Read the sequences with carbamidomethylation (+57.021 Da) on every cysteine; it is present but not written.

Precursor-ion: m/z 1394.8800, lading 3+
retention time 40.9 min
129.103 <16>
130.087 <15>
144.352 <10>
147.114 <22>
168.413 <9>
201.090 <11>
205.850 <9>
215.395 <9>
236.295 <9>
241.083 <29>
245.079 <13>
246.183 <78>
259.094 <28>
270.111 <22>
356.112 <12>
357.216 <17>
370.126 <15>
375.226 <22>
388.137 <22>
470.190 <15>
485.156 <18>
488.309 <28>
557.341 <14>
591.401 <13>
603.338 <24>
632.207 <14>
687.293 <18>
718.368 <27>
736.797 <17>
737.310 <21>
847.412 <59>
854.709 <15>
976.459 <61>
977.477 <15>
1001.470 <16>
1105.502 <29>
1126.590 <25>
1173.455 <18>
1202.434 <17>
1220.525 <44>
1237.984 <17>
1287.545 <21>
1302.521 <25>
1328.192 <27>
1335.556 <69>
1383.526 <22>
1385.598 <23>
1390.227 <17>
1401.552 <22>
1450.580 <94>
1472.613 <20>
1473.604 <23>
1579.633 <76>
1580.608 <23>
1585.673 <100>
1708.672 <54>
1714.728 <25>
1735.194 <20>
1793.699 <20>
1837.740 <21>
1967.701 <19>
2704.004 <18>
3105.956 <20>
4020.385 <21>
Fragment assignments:
m/z 147.11: y1 +K
m/z 246.18: y2 +V
m/z 375.23: y3 +E
m/z 488.31: y4 +L
m/z 603.34: y5 +D
m/z 718.37: y6 +D
m/z 847.41: y7 +E
m/z 976.46: y8 +E
m/z 1105.50: y9 +E
m/z 1220.53: y10 +D
m/z 1335.56: y11 +D
m/z 1450.58: y12 +D
m/z 1579.63: y13 +E
m/z 1708.67: y14 +E
m/z 1837.74: y15 +E
m/z 1735.19: y29^2
m/z 1328.19: y34^3
m/z 201.09: b2 +AE
m/z 470.19: b5 +GPD
m/z 1401.55: b13
m/z 1472.61: b14 +A
m/z 736.80: b14^2
m/z 1585.67: b15 +I
m/z 1714.73: b16 +E
m/z 1173.46: b21^2
m/z 1237.98: b22^2 +E
m/z 1302.52: b23^2 +E
m/z 129.10: y1-H2O
m/z 130.09: y1-NH3
m/z 357.22: y3-H2O
m/z 241.08: internal EE-H2O
m/z 245.08: internal DE
m/z 259.09: internal EE
m/z 270.11: internal GPD
m/z 370.13: internal EEE-H2O
m/z 388.14: internal EEE
m/z 1473.60: b14 M+1
Top candidate: AEGPDEDSSNRENAIEDEEEEEEEDDDEEEDDLEVK
Posterior probability: 99%
Chemical formula: C163H244N42O87; Bond coverage: 22 of 35; Protein match: Protein disulfide-isomerase A4 (PDIA4, P13667); Taxon: Homo sapiens; Order taken from the database: A1-E2, G3-D5, E6-D7, S8-N13, D17-E21

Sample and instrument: The sample comes from Homo sapiens. For these spectra the fragmentation method was HCD.